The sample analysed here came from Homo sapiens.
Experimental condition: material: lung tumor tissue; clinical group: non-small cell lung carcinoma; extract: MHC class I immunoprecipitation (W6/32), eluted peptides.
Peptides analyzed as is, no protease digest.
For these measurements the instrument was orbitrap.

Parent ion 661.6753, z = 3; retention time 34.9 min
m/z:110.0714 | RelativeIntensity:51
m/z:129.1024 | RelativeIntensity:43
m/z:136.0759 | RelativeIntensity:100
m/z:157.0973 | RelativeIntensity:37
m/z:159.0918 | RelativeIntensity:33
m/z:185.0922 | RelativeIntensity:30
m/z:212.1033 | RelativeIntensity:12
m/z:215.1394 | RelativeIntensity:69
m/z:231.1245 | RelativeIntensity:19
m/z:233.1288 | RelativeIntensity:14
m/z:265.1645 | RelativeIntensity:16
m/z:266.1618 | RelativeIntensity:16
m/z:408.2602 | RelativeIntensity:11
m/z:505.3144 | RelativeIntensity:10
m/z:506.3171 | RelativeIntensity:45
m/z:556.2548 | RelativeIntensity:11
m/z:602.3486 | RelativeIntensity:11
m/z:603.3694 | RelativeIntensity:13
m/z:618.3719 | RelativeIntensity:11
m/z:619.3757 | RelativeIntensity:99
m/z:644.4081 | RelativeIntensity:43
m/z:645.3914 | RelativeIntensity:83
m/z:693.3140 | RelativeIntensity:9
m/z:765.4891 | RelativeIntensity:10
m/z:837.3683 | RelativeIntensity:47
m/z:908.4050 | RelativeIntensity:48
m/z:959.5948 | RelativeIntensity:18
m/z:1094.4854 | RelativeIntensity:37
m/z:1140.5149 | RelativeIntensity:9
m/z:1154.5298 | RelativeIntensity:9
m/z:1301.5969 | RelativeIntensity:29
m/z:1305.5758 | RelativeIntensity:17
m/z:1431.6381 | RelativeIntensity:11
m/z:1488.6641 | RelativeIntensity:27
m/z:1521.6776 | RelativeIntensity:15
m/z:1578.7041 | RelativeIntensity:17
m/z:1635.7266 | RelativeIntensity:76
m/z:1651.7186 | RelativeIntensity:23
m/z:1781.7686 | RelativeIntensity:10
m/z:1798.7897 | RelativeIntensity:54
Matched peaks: 215.1394 y2; 266.1618 b2; 110.0714 imm. H; 136.0759 imm. Y
Suggested sequence: KHKVYACEVTHQGLSSPV
Confidence: 60%